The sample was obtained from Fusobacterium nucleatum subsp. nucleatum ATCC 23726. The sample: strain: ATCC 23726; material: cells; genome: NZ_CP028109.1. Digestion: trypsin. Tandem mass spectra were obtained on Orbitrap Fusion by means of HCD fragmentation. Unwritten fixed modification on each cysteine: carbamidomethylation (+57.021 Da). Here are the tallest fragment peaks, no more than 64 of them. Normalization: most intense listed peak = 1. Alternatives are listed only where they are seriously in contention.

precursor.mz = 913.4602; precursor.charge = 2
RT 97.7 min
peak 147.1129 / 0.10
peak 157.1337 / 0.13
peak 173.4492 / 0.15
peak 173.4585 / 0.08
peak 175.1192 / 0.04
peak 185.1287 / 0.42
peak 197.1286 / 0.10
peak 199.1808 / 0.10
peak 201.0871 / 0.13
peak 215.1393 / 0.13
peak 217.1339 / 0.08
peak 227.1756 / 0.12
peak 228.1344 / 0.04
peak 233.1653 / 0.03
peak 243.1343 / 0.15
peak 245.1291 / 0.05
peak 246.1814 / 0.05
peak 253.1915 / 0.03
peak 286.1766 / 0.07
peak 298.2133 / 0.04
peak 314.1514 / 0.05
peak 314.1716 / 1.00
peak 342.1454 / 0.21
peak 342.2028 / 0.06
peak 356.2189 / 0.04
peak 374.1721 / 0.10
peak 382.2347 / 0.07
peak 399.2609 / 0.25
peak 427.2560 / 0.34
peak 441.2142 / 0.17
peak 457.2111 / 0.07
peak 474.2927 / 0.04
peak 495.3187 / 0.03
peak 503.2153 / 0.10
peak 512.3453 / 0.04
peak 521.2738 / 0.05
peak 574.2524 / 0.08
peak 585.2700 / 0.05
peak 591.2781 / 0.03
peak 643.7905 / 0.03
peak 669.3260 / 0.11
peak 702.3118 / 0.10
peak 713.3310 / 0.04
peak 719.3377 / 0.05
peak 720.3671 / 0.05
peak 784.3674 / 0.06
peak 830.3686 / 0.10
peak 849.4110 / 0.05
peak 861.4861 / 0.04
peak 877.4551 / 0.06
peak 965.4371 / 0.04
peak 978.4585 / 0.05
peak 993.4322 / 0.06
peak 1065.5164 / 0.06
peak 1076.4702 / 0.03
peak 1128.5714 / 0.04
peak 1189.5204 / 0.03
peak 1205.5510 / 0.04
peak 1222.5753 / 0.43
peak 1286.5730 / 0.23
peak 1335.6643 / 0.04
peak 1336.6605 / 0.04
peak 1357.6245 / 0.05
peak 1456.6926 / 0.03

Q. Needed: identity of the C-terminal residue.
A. Lysine, symbol K.

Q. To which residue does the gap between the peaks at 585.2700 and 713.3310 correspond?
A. The observed gap, 128.0610, agrees with the residue mass of glutamine (Q), 128.0586.

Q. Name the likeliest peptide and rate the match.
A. LAEIIPFEEAQQYM(+15.99)K, probability 99%

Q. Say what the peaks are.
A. 147.1129 y1, 457.2111 y3, 585.2700 y4, 713.3310 y5, 784.3674 y6, 1189.5204 y9, 1286.5730 y10, 643.7905 y10++, 185.1287 b2, 314.1716 b3, 427.2560 b4, 521.2738 y4-CH4SO, 720.3671 y6-CH4SO, 849.4110 y7-CH4SO, 978.4585 y8-CH4SO, 1222.5753 y10-CH4SO, 1335.6643 y11-CH4SO, 157.1337 a2, 286.1766 a3, 399.2609 a4, 356.2189 int(EII), 374.1721 int(PFE), 503.2153 int(PFEE), 574.2524 int(PFEEA), 702.3118 int(PFEEAQ), 1336.6605 y11-CH4SO iso1

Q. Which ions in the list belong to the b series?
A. b2, b3 and b4.

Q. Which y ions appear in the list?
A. y1, y3, y4, y5, y6, y9 and y10.